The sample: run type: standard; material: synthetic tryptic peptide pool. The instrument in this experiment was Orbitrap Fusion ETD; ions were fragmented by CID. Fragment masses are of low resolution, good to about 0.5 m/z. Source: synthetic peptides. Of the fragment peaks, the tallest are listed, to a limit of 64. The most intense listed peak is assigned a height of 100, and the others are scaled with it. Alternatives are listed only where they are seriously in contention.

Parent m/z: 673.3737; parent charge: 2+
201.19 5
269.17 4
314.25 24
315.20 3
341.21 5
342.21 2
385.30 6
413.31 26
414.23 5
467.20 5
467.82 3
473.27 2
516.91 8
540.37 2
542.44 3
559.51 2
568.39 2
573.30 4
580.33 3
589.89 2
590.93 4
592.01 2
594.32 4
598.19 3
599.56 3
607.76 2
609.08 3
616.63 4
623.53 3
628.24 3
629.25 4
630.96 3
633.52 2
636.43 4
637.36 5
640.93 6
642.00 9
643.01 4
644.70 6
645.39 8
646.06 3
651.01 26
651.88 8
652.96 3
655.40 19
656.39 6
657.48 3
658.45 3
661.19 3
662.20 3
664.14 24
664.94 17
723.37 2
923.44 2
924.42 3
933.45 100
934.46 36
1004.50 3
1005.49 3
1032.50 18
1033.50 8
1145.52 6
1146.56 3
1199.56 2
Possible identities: {"SLIVPLESQMTK": "99%"}
Chemical formula: C59H104N14O19S; Theoretical neutral mass: 1344.7323 Da; Explained intensity: 53%; Cleavages seen: 6 of 11; Cleavage: one end was not made by the enzyme; Residues the ladder does not order: S1-L2, P5-L6, S8-T11
Peaks accounted for:
* 201.19 = b2
* 314.25 = b3
* 385.30 = a4
* 413.31 = b4
* 414.23 = b4+i
* 573.30 = y10^2
* 594.32 = y5
* 623.53 = b6
* 664.14 = p-18^2
* 723.37 = y6
* 933.45 = y8
* 934.46 = y8+i
* 1032.50 = y9
* 1033.50 = y9+i
* 1199.56 = b11